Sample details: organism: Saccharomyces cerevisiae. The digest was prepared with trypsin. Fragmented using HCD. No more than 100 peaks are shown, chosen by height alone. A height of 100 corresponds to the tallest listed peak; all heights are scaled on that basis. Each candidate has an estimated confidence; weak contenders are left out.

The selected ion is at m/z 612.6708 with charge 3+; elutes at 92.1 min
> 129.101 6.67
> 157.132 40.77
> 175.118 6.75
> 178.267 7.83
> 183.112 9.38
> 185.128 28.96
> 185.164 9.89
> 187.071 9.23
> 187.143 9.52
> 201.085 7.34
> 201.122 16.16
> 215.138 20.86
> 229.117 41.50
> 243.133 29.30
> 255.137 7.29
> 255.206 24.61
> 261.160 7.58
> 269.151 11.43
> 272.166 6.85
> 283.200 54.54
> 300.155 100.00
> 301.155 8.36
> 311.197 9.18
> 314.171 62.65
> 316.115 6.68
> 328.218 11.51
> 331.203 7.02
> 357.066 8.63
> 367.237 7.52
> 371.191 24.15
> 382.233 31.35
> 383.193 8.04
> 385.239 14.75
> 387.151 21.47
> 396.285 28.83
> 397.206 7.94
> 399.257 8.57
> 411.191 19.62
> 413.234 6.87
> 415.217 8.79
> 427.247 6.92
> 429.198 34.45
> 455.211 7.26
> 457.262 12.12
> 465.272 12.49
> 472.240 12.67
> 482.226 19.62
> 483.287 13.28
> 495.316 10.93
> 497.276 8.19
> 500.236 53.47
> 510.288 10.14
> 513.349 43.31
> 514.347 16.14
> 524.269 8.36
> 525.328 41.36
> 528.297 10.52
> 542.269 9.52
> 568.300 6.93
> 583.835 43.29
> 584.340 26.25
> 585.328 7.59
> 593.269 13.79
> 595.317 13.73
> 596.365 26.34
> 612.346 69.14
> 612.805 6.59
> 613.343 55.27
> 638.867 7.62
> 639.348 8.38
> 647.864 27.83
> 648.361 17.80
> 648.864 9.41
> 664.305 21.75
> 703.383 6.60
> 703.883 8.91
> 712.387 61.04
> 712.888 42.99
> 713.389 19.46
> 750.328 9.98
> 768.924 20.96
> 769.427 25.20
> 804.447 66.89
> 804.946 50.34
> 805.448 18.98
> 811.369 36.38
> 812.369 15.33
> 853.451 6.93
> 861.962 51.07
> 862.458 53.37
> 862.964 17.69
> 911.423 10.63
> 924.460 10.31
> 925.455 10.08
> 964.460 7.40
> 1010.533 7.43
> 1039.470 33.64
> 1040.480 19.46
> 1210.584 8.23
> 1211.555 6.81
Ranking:
#1 IDAIEQPSRPTDKPLR 99%
Modified residues: none
Calculated monoisotopic mass: 1834.9901 Da
Matched intensity: 46%
Bonds covered: 9 of 15
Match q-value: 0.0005
Termini: one end was not made by the enzyme
Order not fixed by the main ion series: P7-R9, P10-D12, K13-L15
Fragment ions: 175.12 [y1], 201.12 [a2], 229.12 [b2], 300.16 [b3], 301.16 [b3 isotope], 314.17 [int(AIE)], 371.19 [int(IEQ)], 413.23 [b4], 429.20 [int(DAIE)], 483.29 [y8-NH3^2+], 513.35 [y4], 524.27 [b5-H2O], 583.84 [y10^2+], 584.34 [y10^2+ isotope], 638.87 [y11-H2O^2+], 639.35 [y11-NH3^2+], 647.86 [y11^2+], 648.36 [y11^2+ isotope], 648.86 [y11^2+ 2nd isotope], 703.38 [y12-H2O^2+], 703.88 [y12-NH3^2+], 712.39 [y12^2+], 712.89 [y12^2+ isotope], 713.39 [y12^2+ 2nd isotope], 768.92 [y13^2+], 769.43 [y13^2+ isotope], 804.45 [y14^2+], 804.95 [y14^2+ isotope], 805.45 [y14^2+ 2nd isotope], 853.45 [y15-NH3^2+], 861.96 [y15^2+], 862.46 [y15^2+ isotope], 862.96 [y15^2+ 2nd isotope], 1010.53 [b9]